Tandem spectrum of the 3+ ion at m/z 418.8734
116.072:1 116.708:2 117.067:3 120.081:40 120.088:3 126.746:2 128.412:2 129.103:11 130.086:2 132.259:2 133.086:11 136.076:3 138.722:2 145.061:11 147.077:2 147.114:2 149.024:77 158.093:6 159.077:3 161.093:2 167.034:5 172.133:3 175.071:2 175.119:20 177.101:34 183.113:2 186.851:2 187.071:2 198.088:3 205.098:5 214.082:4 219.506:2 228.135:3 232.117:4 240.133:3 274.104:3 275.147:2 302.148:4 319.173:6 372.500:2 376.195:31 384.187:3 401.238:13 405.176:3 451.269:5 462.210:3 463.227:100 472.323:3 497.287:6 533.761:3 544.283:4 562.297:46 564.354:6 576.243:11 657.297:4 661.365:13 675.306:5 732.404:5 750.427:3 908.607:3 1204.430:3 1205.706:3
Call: no confident match

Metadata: Organism(s): Homo sapiens. The peptide ions were fragmented by HCD.